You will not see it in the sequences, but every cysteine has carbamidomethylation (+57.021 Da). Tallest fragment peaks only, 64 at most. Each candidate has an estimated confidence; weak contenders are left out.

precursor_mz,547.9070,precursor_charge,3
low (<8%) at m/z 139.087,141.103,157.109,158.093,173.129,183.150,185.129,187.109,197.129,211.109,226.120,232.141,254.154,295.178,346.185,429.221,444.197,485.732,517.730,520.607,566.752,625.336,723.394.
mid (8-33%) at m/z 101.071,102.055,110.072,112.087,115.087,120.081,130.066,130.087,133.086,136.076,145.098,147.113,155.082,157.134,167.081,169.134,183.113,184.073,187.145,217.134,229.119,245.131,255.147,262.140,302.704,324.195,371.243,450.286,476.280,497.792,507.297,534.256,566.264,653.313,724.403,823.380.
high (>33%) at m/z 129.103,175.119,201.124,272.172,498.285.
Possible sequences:
- EVLAPFSM[Oxidation]SHT[Phospho]NGR (possible, 45%)
- EVLAPFSM[Oxidation]S[Phospho]HTNGR (possible, 40%)
- EVLAPFS[Phospho]M[Oxidation]SHTNGR (unlikely, 15%)
Peak assignments (best match):
- a1, 102.055
- immonium H, 110.072
- immonium R-NH3, 112.087
- immonium F, 120.081
- y1-H2O, 157.109
- y1-NH3, 158.093
- y1, 175.119
- a2, 201.124
- b2-H2O, 211.109
- b2, 229.119
- y2, 232.141
- b3-H2O, 324.195
- y3, 346.185
- y4-H3PO4, 429.221
- y8-H3PO4++, 444.197
- y9-H3PO4++, 517.730
- y5-H3PO4, 566.264
- y6-H3PO4, 653.313

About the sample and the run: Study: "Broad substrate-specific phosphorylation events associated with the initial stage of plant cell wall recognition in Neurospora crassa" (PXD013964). Material from Neurospora crassa was analysed. Analysis was carried out on Q Exactive.